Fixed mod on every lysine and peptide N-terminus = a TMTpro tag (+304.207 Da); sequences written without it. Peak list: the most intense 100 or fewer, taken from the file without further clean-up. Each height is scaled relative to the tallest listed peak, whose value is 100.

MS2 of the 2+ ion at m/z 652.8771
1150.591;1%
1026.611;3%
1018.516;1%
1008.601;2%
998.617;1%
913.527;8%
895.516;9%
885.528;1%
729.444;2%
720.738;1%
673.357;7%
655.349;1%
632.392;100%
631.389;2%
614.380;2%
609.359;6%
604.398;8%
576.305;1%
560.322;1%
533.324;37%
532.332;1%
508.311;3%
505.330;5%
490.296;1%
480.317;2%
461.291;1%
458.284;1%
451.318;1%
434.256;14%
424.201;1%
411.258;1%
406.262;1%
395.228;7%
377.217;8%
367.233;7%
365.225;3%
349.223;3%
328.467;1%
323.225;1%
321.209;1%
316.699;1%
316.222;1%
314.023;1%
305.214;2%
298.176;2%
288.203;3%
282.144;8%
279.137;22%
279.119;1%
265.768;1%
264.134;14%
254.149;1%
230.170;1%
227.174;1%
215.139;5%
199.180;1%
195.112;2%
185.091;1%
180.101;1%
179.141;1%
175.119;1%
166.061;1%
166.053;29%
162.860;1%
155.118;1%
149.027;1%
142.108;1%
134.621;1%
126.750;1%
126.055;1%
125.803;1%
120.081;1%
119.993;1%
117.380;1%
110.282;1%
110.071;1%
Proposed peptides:
1. EVVPPSIIM(+15.99) - 0.99
Elemental formula: C53[13C]7H102N10[15N]2O17S | Calculated monoisotopic mass: 1303.7382 Da | Matched intensity: 85% | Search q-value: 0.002 | Source protein: NADH dehydrogenase [ubiquinone] 1 alpha subcomplex subunit 7 (Ndufa7, Q9Z1P6) | Taxon: Mus musculus | Observed mass: 1303.740 Da | Order not fixed by the main ion series: P5-S6
Peak annotations: 166.053 = y1 | 279.137 = y2 | 576.305 = y5 | 673.357 = y6 | 434.256 = b1 | 533.324 = b2 | 632.392 = b3 | 729.444 = b4 | 913.527 = b6 | 1026.611 = b7 | 215.139 = y2-CH4SO | 609.359 = y6-CH4SO | 655.349 = y6-H2O | 614.380 = b3-H2O | 895.516 = b6-H2O | 1008.601 = b7-H2O | 406.262 = a1 | 505.330 = a2 | 604.398 = a3 | 885.528 = a6 | 998.617 = a7 | 185.091 = PS internal | 195.112 = PP internal | 199.180 = II-CO internal | 227.174 = II internal | 264.134 = PPS-H2O internal | 282.144 = PPS internal | 298.176 = PSI internal | 395.228 = PPSI internal | 411.258 = PSII internal | 508.311 = PPSII internal | 305.214 = cleaved tag

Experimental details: Material from Mus musculus was analysed. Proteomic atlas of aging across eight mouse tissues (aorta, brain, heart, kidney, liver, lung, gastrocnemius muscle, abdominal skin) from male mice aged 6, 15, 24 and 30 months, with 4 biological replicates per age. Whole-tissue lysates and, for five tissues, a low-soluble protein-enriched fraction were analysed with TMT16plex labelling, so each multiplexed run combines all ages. The sample: strain: C57BL/6J; genotype: wild type; mixed in run: ages 6, 15, 24 and 30 months. Protease for the digest: trypsin. MS/MS acquired on Orbitrap Fusion Lumos.